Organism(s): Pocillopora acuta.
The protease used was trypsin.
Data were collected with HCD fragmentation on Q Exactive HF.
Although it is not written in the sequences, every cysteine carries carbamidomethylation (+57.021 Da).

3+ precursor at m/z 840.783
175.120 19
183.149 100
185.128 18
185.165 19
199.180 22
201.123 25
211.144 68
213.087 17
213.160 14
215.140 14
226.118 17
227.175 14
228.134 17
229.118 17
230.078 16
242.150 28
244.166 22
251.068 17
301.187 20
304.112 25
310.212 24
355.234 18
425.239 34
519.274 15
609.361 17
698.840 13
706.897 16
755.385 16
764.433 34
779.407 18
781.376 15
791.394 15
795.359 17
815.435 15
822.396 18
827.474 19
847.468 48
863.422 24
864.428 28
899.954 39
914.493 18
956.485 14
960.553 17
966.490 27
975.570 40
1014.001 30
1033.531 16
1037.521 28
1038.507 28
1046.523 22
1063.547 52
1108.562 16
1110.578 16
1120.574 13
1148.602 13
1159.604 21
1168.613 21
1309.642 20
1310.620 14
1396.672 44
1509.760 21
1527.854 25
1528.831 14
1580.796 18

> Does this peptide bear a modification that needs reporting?
None to report.

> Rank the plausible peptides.
AIPIVDLAFAISSNAAGKEETFQK 99%

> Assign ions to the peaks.
185.128: b2+, 310.212: internal-PIV, 425.239: internal-PIVD, 519.274: y9++, 609.361: b6+, 698.840: y13++, 755.385: y14++, 779.407: y22+++, 781.376: y6+, 864.428: y16++, 899.954: y17++, 956.485: y18++, 966.490: y8+, 1014.001: y19++, 1037.521: y9+, 1063.547: y20++, 1108.562: y10+, 1159.604: y22-H2O++, 1168.613: y22++, 1309.642: y12+, 1396.672: y13+, 1509.760: y14+, 1580.796: y15+